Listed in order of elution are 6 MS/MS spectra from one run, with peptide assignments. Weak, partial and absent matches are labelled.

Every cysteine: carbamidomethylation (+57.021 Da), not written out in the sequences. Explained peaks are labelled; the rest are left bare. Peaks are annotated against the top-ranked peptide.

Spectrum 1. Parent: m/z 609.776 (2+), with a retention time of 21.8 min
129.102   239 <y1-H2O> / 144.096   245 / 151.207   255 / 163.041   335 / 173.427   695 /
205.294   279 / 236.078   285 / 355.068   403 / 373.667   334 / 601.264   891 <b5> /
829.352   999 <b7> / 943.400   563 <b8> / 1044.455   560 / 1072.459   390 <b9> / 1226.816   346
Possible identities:
* SRENNNNNEK, high, 90%
PTMs: none
Protein's organism: Homo sapiens

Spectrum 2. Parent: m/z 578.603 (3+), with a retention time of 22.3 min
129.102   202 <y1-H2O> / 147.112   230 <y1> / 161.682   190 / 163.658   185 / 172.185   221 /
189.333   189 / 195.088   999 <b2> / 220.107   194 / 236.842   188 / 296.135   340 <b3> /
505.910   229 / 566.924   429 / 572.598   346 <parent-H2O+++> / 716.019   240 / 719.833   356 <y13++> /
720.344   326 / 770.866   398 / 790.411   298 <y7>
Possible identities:
* GHTHSSAEHDKNQSAK, high, 90%
PTMs: none
Protein's organism: Homo sapiens

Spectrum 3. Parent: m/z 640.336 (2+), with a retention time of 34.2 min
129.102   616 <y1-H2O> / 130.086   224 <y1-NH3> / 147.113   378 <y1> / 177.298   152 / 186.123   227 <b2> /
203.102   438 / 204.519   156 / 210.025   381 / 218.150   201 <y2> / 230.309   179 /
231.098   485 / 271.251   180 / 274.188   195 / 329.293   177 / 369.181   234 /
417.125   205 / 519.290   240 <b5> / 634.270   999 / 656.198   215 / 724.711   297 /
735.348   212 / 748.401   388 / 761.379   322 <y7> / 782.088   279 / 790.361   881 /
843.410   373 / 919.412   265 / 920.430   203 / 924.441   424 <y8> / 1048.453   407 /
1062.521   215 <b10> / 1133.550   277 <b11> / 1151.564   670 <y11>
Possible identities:
* KGGLYSQEQAAK, very high, 99%
PTMs: none
Protein's organism: Homo sapiens

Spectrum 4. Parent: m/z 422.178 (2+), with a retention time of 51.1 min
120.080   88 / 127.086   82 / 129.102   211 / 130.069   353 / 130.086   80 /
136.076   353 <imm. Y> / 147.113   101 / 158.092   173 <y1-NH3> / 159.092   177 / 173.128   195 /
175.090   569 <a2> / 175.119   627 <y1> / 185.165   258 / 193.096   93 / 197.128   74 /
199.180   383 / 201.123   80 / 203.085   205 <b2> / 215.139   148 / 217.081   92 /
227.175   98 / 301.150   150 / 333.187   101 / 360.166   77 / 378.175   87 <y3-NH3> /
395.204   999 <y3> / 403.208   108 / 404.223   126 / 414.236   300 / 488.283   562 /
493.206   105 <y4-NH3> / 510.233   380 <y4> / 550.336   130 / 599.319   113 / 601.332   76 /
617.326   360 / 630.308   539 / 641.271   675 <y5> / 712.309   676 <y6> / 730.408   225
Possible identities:
* MAMDGYR, very high, 99%
PTMs: none
Protein's organism: Homo sapiens

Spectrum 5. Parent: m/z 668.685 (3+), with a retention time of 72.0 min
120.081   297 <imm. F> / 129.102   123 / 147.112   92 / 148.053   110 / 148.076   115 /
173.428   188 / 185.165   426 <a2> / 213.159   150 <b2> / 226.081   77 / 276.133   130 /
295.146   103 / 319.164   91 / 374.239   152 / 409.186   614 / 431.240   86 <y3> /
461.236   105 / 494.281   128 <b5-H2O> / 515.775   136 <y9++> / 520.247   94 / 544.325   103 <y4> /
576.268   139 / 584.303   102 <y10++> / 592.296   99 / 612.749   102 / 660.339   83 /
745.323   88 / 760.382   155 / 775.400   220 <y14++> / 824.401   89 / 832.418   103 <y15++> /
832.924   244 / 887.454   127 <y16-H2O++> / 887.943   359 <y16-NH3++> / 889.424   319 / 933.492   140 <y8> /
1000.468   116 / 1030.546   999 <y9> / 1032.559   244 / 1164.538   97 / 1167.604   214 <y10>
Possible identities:
* LVQNGPEVHPGANFIQQR, high, 90%
PTMs: none
Protein's organism: Homo sapiens

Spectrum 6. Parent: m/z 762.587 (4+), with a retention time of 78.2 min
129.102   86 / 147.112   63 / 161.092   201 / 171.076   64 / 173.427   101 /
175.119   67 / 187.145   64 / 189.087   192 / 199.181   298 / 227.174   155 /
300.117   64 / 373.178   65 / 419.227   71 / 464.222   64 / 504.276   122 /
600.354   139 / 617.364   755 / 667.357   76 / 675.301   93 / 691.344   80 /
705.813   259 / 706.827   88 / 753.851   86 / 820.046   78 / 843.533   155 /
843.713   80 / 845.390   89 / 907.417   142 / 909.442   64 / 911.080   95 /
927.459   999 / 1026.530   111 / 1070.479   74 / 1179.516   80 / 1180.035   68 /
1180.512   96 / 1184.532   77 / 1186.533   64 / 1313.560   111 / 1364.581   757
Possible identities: no reliable match

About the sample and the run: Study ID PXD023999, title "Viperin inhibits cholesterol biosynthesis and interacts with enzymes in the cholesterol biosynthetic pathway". The sample under study is from Homo sapiens. Peptides were generated by digestion with trypsin. Instrument: Orbitrap Fusion (fragmentation by HCD).